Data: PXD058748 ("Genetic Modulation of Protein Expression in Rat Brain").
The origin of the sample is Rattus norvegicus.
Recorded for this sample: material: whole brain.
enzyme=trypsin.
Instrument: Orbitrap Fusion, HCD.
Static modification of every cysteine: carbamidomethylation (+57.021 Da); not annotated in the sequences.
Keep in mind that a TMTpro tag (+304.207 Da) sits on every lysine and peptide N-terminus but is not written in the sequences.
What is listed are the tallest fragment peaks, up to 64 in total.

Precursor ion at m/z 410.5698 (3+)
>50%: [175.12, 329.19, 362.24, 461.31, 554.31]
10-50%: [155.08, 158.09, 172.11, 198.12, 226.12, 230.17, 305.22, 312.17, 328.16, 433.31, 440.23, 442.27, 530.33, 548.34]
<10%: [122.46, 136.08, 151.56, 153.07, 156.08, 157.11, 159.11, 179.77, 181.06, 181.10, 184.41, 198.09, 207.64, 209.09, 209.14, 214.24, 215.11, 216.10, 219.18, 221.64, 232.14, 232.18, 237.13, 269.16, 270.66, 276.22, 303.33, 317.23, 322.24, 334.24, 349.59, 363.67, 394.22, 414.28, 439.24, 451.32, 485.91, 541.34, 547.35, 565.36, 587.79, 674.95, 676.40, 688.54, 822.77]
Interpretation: GVSQPQPGR (confidence 99%)
PTMs: only the fixed ones
Error: +2.2 ppm
Matched intensity: 76%
Bonds covered: 7 of 8
Protein match: Transgelin-2 (Tagln2, Q5XFX0)
Taxon: Rattus norvegicus
Stretches of unproven order: P5-Q6
Ions assigned:
b1 362.24
y3 329.19
y5 554.31
y1 175.12
b2 461.31
y3-NH3 312.17
internal QP 226.12
cleaved tag 305.22
a2 433.31
b3-H2O 530.33
b3 548.34
y1-NH3 158.09
y4-NH3 440.23
internal QP-CO 198.12
internal PG 155.08
y2 232.14
internal SQ-H2O 198.09
y2-NH3 215.11
a1 334.24
y4-H2O 439.24
internal SQ 216.10
b4 676.40
y1-H2O 157.11